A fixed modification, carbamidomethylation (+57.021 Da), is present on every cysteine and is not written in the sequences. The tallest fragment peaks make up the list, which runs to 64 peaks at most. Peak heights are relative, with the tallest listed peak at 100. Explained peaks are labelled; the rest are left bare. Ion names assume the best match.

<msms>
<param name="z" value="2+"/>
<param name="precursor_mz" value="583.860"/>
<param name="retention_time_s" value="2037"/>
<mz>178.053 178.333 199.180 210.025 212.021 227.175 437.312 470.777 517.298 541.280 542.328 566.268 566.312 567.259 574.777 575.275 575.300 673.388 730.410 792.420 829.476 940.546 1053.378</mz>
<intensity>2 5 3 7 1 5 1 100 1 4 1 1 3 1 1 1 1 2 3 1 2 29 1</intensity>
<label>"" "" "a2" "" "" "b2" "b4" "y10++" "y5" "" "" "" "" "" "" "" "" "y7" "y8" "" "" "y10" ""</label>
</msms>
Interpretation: IIPLGGVGEIAK, probability 0.90
Modifications: none; Share of listed intensity explained: 81%; Source protein: Ribonuclease J 2 (rnj2, Q99UJ7); Species: Staphylococcus aureus

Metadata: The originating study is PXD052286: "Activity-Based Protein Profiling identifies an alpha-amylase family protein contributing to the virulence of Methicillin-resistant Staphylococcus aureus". The material is from Staphylococcus aureus. Activity-based protein profiling was used to find active retaining glycosidases in methicillin-resistant Staphylococcus aureus as possible drug targets. Live USA300 JE2 cells were labelled with a cocktail of three biotinylated glycosidase probes or with DMSO vehicle, in three biological replicates, and the probe-bound proteins were enriched on streptavidin and identified by LC-MS/MS. Candidate enzymes were then tested by CRISPRi silencing for growth, biofilm formation and virulence. Sample details: strain: USA300 JE2; material: cells; medium: tryptic soy agar with 100 mM MgCl2; time: 24 h growth; extract: streptavidin enrichment of probe-labelled proteins. Proteins were digested with trypsin. MS instrument: LTQ Orbitrap | fragmentation: CID.